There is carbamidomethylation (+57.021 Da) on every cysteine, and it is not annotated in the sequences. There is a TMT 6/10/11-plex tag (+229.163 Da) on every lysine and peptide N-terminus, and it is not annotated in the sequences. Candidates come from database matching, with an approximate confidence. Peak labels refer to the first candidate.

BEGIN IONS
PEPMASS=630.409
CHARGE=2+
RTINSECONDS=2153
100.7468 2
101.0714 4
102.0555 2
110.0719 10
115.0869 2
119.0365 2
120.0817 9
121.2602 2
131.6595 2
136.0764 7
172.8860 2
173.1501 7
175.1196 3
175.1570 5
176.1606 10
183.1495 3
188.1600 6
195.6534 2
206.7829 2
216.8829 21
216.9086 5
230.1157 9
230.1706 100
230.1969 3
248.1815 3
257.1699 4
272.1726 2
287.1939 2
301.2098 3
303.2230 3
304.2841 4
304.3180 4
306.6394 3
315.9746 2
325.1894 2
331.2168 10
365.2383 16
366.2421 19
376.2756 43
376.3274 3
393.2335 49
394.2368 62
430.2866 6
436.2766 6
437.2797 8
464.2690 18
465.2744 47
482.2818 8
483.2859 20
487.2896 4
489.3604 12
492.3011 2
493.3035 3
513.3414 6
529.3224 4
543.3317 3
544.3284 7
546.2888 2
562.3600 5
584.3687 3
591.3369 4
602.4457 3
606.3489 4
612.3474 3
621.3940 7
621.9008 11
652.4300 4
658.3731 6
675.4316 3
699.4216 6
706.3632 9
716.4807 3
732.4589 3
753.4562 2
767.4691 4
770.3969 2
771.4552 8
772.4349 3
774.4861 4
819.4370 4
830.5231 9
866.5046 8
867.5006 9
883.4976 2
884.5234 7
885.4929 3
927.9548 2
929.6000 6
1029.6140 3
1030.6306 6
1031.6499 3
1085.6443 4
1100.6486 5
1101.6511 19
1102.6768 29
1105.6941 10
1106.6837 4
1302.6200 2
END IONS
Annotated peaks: 230.1706: cleaved tag, 303.2230: a1, 331.2168: b1, 376.2756: y1, 430.2866: b2, 489.3604: y2, 544.3284: b3, 602.4457: y3, 621.3940: parent-18^2+, 621.9008: parent-17^2+, 658.3731: b4, 716.4807: y4, 753.4562: b5-18, 771.4552: b5, 830.5231: y5, 867.5006: b6-17, 929.6000: y6
Suggested sequence: TVNNLLK 0.99
Mods: only the fixed ones; Formula: C51[13C]8H104N12[15N]2O15; Matched intensity: 29%; Measured neutral mass: 1258.803 Da; Order not fixed by the main ion series: none

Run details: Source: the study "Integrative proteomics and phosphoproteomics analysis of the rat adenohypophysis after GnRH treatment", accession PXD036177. Sample: Rattus norvegicus. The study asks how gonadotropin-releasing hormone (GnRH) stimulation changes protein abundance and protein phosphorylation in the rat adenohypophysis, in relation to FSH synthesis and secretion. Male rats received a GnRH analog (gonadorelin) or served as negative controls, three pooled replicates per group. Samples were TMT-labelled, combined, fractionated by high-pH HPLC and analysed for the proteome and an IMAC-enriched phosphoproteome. Sample details: material: adenohypophysis; multiplexed conditions: negative control and GnRH (gonadorelin) treated. Peptides were generated by digestion with trypsin. Spectra from Q Exactive HF, fragmentation method HCD.